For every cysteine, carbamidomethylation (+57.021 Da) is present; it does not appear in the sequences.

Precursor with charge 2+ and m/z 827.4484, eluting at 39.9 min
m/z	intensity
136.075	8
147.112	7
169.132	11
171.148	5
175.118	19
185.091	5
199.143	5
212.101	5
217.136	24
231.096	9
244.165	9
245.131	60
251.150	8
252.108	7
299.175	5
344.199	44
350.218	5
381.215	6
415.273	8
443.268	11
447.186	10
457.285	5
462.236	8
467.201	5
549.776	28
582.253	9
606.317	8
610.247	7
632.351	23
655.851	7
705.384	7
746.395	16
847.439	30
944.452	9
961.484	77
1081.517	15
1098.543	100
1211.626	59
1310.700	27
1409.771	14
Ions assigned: y(1) +R = 175.118, y(5) = 632.351, y(6) +N = 746.395, y(7) +T = 847.439, y(8) +N = 961.484, y(9) +H = 1098.543, y(9)^2 = 549.776, y(10) +L = 1211.626, y(10)^2 = 606.317, y(11) +V = 1310.700, y(11)^2 = 655.851, y(12) +V = 1409.771, y(12)^2 = 705.384, b(2) +LM = 245.131, b(3) +V = 344.199, b(4) +V = 443.268, y(8)-NH3 = 944.452, y(9)-NH3 = 1081.517, a(2) = 217.136, a(4) = 415.273, internal-VV-CO = 171.148, internal-VV = 199.143, internal-NP = 212.101, internal-LH = 251.150, internal-HN = 252.108, internal-VLH = 350.218, internal-HNTN = 467.201
Possible identities:
- LMVVLHNTNPNFVR, 0.99
Molecular formula: C74H120N22O19S; Explained intensity: 86%; Bonds covered: 9 of 13; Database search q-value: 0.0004; Measured neutral mass: 1652.882 Da; Order taken from the database: L1-M2, P10-V13

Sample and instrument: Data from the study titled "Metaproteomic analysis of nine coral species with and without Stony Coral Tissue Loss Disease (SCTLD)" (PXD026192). Experimental condition: organism: Dichocoenia stokesii; material: coral nubbin (tissue with skeleton). Protein cleavage by trypsin. The mass spectrometer used for acquisition was Orbitrap Fusion Lumos.